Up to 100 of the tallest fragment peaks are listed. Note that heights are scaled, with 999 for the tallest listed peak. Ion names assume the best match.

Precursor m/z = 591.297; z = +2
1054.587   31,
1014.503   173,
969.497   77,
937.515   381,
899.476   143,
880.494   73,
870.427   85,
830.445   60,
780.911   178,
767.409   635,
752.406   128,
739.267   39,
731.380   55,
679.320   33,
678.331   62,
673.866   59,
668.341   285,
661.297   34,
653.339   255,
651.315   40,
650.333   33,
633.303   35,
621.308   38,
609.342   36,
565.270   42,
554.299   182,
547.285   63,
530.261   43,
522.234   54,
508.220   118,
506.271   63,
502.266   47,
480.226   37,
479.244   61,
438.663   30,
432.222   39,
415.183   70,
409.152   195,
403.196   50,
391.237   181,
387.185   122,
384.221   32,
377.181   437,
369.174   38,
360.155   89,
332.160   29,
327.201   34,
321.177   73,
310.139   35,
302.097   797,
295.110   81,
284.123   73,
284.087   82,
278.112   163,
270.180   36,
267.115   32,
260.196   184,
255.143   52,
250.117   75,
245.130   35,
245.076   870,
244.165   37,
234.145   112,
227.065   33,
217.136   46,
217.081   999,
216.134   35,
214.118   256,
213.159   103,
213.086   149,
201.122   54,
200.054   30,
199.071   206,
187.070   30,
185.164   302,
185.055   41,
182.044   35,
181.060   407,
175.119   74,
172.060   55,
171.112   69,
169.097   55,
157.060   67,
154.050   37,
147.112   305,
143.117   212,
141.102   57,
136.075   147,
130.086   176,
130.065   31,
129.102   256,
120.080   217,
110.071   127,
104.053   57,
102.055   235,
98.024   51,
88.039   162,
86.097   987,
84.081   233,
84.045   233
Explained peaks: 147.112 y1, 260.196 y2, 391.237 y3, 554.299 y4, 668.341 y5, 767.409 y6, 880.494 y7, 937.515 y8, 245.076 b2, 302.097 b3, 415.183 b4, 129.102 y1-H2O, 130.086 y1-NH3, 651.315 y5-NH3, 227.065 b2-H2O, 284.087 b3-H2O, 88.039 a1, 217.081 a2, 387.185 a4, 143.117 int GI-CO, 171.112 int GI, 185.164 int IV-CO, 187.070 int EG, 213.159 int IV, 214.118 int VN, 217.136 int MI-CO, 245.130 int MI, 250.117 int NY-CO, 267.115 int YM-CO, 270.180 int GIV, 278.112 int NY, 295.110 int YM, 327.201 int IVN, 377.181 int VNY, 384.221 int GIVN, 409.152 int NYM, 508.220 int VNYM, 522.234 int NYMI, 84.045 E-H2O immonium, 84.081 K-NH3 immonium, 86.097 L/I immonium, 102.055 E immonium, 104.053 M immonium, 136.075 Y immonium
Match: DEGIVNYMIK, 99%
PTMs: none | Calculated monoisotopic mass: 1180.5798 Da | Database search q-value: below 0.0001 | Protein match: Protein disulfide-isomerase (MEDL_18638, A0A8S3RB33) | Protein positions: 247-256 | Taxon: Mytilus edulis | Stretches of unproven order: D1-E2

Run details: organism=Mytilus edulis. The sample: material: digestive gland mitochondria; extract: phosphoprotein enrichment; treatment: normoxic control. Proteins were cut into peptides with trypsin. Measured on Q Exactive.